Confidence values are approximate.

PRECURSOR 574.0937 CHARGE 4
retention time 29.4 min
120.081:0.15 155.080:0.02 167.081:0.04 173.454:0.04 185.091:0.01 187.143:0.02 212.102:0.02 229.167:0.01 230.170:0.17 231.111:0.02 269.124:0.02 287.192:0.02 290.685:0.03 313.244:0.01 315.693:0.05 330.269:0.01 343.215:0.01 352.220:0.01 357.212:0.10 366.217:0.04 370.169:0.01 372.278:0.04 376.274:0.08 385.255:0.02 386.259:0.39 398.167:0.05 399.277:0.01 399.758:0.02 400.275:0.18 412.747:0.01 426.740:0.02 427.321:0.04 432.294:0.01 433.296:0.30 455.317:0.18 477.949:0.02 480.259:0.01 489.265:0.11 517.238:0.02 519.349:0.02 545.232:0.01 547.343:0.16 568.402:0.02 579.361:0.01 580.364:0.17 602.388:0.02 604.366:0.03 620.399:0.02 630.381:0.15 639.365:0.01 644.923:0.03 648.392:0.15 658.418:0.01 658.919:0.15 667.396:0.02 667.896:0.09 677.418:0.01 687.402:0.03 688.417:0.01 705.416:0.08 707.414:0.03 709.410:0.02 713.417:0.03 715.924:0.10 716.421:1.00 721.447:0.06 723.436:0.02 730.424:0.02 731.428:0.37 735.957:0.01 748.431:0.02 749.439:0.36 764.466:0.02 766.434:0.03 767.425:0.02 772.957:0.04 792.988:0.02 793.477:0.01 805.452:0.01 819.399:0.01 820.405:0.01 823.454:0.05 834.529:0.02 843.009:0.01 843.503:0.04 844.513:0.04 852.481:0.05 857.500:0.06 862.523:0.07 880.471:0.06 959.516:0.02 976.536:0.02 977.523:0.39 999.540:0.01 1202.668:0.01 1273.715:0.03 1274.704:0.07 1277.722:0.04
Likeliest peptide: [+229.1629]-GIFTTLPK[+229.1629]PGGGEFGK[+229.1629]
Estimated confidence: 99%
PTMs: a TMT 6/10/11-plex tag on the N-terminus, a TMT 6/10/11-plex tag on K8 and a TMT 6/10/11-plex tag on K16
Chemical formula: C99[13C]12H176N21[15N]3O27
Mass error: +0.3 ppm
Bond coverage: 15 of 15
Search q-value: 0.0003
Observed mass: 2292.346 Da
Assigned peaks: 120.08 (Imm-F) | 155.08 (int PG) | 212.10 (int PGG) | 230.17 (intact tag) | 269.12 (int PGGG) | 287.19 (b1) | 290.69 (y3++) | 372.28 (a2) | 376.27 (y1) | 398.17 (int PGGGE) | 400.28 (b2) | 427.32 (int PK[+229.1629]-CO) | 433.30 (y2) | 455.32 (int PK[+229.1629]) | 477.95 (y10+++) | 480.26 (y8-H2O++) | 489.27 (y8++) | 519.35 (a3) | 545.23 (int PGGGEF) | 547.34 (b3) | 568.40 (int LPK[+229.1629]) | 580.36 (y3) | 620.40 (a4) | 630.38 (b4-H2O) | 648.39 (b4) | 658.92 (b8++) | 667.90 (y9++) | 707.41 (y10-H2O++) | 709.41 (y4) | 716.42 (y10++) | 721.45 (a5) | 723.44 (int PK[+229.1629]PGGG) | 731.43 (b5-H2O) | 735.96 (b10++) | 749.44 (b5) | 764.47 (b11++) | 766.43 (y5) | 772.96 (y11++) | 823.45 (y6) | 834.53 (a6) | 844.51 (b6-H2O) | 857.50 (b13++) | 862.52 (b6) | 880.47 (y7) | 959.52 (y8-H2O) | 977.52 (y8)

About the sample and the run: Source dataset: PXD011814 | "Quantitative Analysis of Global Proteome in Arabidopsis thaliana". The sample was obtained from Arabidopsis thaliana. Recorded for this sample: material: seedling. Digestion: trypsin. Spectra from Q Exactive, fragmentation method HCD.